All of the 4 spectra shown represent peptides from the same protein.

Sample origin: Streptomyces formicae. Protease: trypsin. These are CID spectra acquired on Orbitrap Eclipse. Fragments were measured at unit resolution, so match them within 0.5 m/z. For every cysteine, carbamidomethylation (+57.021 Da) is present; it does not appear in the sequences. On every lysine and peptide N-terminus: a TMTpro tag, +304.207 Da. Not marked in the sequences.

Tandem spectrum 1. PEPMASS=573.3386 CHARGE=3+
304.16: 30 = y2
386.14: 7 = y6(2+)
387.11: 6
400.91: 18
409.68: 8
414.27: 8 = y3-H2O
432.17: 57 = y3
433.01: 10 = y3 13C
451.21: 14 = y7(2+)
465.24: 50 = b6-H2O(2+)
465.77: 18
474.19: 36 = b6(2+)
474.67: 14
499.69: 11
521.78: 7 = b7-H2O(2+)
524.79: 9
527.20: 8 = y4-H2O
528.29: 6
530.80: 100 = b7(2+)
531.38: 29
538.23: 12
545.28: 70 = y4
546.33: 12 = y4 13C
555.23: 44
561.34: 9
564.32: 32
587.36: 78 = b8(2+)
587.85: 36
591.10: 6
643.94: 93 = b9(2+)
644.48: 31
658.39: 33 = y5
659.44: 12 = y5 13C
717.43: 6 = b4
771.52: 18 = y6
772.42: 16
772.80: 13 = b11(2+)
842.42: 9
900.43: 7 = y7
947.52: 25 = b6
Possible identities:
  ALDLTELILQER	0.99

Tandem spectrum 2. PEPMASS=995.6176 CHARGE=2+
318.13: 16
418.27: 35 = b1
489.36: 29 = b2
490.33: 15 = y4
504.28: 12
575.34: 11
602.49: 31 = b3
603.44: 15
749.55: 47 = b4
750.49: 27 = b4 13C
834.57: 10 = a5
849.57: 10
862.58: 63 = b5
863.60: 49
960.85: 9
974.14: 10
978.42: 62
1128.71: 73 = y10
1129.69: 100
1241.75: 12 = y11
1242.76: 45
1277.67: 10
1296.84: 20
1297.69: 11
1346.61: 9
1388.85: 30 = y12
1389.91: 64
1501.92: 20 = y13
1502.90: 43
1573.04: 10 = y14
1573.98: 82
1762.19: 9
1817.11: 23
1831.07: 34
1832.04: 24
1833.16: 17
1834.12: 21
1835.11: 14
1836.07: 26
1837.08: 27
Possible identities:
  LALFLPITTLLSIDR	0.99

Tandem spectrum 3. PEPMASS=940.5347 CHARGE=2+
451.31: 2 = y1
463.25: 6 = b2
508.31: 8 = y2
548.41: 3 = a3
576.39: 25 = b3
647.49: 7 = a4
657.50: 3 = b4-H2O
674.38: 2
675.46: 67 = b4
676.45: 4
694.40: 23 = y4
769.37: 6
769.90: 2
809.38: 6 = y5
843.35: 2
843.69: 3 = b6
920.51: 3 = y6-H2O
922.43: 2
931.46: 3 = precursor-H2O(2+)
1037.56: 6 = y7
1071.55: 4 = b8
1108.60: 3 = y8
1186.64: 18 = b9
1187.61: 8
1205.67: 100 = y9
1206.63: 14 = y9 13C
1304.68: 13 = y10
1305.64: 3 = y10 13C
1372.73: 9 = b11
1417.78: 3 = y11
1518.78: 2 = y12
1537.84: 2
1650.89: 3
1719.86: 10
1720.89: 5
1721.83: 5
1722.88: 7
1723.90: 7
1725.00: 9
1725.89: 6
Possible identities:
  GTLVPAVEDGEGK	0.99

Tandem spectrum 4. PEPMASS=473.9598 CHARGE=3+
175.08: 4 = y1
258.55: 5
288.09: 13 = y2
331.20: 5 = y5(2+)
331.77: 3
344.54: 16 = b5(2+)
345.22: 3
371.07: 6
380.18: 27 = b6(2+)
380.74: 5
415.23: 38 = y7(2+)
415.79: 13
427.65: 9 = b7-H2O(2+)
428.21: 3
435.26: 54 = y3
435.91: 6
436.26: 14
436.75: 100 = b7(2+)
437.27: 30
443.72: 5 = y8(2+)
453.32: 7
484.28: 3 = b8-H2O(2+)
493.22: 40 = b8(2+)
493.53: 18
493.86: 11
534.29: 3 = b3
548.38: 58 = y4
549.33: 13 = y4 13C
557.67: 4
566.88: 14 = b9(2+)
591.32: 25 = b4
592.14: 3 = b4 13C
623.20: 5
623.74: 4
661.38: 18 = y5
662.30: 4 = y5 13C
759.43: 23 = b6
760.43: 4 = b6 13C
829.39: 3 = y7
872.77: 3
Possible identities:
  GATGPALLFLR	0.99

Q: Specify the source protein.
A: non-specific serine/threonine protein kinase (KY5_2389c, A0A291Q7F2).

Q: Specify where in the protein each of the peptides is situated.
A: GTLVPAVEDGEGK (185-197), LALFLPITTLLSIDR (435-449), ALDLTELILQER (638-649), GATGPALLFLR (713-723).

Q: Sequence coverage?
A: 6% (51 of 910 residues).